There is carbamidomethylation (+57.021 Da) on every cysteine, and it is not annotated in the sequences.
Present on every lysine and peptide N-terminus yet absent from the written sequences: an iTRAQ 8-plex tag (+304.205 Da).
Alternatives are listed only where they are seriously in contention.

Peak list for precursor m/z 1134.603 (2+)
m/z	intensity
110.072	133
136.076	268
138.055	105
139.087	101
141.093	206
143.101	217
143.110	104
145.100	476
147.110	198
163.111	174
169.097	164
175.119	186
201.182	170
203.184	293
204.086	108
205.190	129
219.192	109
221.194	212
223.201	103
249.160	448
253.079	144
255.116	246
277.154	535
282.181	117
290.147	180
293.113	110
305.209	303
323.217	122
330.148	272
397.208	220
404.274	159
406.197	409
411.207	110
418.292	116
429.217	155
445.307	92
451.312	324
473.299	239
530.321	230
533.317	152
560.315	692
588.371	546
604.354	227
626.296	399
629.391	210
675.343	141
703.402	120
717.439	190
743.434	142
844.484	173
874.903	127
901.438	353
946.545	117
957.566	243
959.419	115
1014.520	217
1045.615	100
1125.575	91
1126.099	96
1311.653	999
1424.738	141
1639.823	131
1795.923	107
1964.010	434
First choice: PAGVNTLPAELPEDLQGSR - 99%
Chemical formula: C91[13C]7H162N27[15N]O33 | Bonds covered: 11 of 18 | Source protein: Putative proline-rich extensin-like protein EPR1 (C7M84_020490, A0A3R7LX94) | Protein's organism: Penaeus vannamei | Neutral mass: 2267.191 Da | Order not shown by the fragments: P1-A2, P8-E10, P12-E13, L15-S18
Peaks accounted for: 175.119 y1, 282.181 int. LPA, 429.217 y4-H2O, 445.307 a2, 473.299 b2, 530.321 b3, 560.315 y5, 629.391 b4, 675.343 y6, 743.434 b5, 844.484 b6, 901.438 y8, 957.566 b7, 1014.520 y9, 1126.099 p-NH3²⁺, 1311.653 y12, 1424.738 y13, 1639.823 y15, 1795.923 y17

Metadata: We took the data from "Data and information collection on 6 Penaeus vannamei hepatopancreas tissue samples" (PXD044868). Species of origin: Penaeus vannamei. Recorded for this sample: material: hepatopancreas; treatment: white spot syndrome virus infection; time: 12 h post infection. The proteins were cleaved with trypsin. Acquired on Q Exactive HF.